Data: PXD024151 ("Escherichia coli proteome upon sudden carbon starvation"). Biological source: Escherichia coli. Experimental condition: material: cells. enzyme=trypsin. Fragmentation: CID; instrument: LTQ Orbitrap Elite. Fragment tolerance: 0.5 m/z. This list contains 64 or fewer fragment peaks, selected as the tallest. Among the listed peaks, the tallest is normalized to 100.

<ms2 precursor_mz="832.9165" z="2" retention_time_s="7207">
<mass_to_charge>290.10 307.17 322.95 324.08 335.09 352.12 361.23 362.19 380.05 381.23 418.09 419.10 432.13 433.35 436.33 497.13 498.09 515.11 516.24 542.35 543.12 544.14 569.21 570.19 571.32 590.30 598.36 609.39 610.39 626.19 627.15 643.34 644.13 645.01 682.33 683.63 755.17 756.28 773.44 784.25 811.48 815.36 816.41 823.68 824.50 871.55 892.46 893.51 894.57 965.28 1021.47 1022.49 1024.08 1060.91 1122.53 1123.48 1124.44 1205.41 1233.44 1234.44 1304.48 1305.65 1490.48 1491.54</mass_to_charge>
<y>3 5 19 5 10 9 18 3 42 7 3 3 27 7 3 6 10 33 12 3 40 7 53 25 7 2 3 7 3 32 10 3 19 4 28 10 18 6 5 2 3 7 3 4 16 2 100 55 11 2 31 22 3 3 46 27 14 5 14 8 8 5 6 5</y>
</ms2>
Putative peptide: (pyro)-QPNGYTEPLLHAWR [0.99]
PTMs: cyclisation to pyroglutamate on the N-terminus | Elemental formula: C77H109N21O21 | Error: +4.7 ppm | Backbone bonds with an ion: 10 of 13 | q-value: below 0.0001 | From protein: Malate synthase G (glcB, P37330) | Residues: 703-716 | Organism: Escherichia coli | Residues the ladder does not order: Q1-N3, P8-L9
Peak labels:
322.95	b3
352.12	a4
361.23	y2
380.05	b4
381.23	b4 iso1
432.13	y3
515.11	a5
543.12	b5
544.14	b5 iso1
569.21	y4
570.19	y4 iso1
626.19	b6-H2O
643.34	y10^2
644.13	b6
645.01	b6 iso1
682.33	y5
755.17	b7-H2O
892.46	y7
893.51	y7 iso1
965.28	b9-H2O
1021.47	y8
1022.49	y8 iso1
1122.53	y9
1123.48	y9 iso1
1233.44	b11
1234.44	b11 iso1
1304.48	b12
1305.65	b12 iso1
1490.48	b13
1491.54	b13 iso1